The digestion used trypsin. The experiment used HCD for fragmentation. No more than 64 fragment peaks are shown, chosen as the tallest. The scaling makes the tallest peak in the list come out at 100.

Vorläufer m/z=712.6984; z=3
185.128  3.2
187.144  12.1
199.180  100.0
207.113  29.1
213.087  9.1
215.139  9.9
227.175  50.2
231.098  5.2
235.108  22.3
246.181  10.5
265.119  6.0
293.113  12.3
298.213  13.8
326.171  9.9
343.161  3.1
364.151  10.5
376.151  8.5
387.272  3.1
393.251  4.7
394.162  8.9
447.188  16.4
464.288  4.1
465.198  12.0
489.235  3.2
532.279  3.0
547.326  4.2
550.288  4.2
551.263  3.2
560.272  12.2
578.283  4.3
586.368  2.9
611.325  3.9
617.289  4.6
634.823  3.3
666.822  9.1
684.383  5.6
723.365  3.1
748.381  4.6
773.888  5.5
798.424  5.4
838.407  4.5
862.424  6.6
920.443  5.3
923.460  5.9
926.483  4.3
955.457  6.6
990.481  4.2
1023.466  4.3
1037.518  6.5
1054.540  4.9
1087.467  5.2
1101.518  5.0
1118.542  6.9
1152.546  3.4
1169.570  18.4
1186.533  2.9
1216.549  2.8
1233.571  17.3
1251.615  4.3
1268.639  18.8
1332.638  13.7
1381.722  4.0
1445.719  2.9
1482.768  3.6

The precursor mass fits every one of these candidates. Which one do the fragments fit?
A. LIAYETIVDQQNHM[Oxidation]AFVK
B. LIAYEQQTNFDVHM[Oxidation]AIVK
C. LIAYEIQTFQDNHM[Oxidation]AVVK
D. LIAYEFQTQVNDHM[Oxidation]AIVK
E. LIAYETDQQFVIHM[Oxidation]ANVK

Candidate A.

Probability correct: 0.99
Marked peaks:
m/z 185.128: int IA
m/z 187.144: int TI-CO
m/z 199.180: a2
m/z 207.113: int AY-CO
m/z 213.087: int ET-H2O
m/z 215.139: int TI
m/z 227.175: b2
m/z 231.098: int ET
m/z 235.108: int AY
m/z 246.181: y2
m/z 265.119: int YE-CO
m/z 293.113: int YE
m/z 298.213: b3
m/z 343.161: int VDQ
m/z 364.151: int AYE
m/z 376.151: int YET-H2O
m/z 393.251: y3
m/z 394.162: int YET
m/z 464.288: y4
m/z 465.198: int AYET
m/z 547.326: y5-CH4SO
m/z 551.263: y9-NH3++
m/z 611.325: y5
m/z 617.289: y10++
m/z 634.823: y11-CH4SO++
m/z 666.822: y11++
m/z 684.383: y6-CH4SO
m/z 723.365: y12++
m/z 748.381: y6
m/z 773.888: y13++
m/z 798.424: y7-CH4SO
m/z 838.407: y14++
m/z 862.424: y7
m/z 923.460: y16-CH4SO++
m/z 926.483: y8-CH4SO
m/z 955.457: y16++
m/z 990.481: y8
m/z 1054.540: y9-CH4SO
m/z 1101.518: y9-NH3
m/z 1118.542: y9
m/z 1169.570: y10-CH4SO
m/z 1216.549: y10-NH3
m/z 1233.571: y10
m/z 1268.639: y11-CH4SO
m/z 1332.638: y11
m/z 1381.722: y12-CH4SO
m/z 1445.719: y12
m/z 1482.768: y13-CH4SO